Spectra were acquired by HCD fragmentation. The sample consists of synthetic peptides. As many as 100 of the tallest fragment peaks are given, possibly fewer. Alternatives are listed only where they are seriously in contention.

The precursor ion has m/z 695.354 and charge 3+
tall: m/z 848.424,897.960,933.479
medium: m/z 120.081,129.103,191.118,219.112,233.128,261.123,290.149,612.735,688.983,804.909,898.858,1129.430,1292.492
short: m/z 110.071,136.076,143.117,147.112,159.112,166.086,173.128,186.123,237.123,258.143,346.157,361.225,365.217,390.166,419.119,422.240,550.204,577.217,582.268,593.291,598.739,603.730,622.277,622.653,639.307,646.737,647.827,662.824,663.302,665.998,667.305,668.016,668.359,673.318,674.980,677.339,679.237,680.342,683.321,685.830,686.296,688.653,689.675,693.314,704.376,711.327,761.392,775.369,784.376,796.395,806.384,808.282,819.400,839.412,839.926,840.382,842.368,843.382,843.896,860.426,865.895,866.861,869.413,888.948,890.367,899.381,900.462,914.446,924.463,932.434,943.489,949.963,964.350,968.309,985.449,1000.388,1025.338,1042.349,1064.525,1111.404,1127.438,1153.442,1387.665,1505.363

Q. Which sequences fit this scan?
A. AFAVSSNLSGHLRTHTEEK
Probability correct: 0.99
Close rivals: none found

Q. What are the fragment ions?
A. 110.07 imm H | 120.08 imm F | 129.10 y1-18 | 147.11 y1 | 191.12 a2 | 219.11 b2 | 258.14 y2-18 | 290.15 b3 | 622.65 y17^3+ | 639.31 y11-17^2+ | 647.83 y11^2+ | 689.68 prec-17^3+ | 704.38 y12^2+ | 761.39 y13^2+ | 796.40 y14-17^2+ | 804.91 y14^2+ | 839.41 y15-18^2+ | 848.42 y15^2+ | 860.43 b9-17 | 888.95 y16-18^2+ | 897.96 y16^2+ | 900.46 y7 | 924.46 y17-18^2+ | 933.48 y17^2+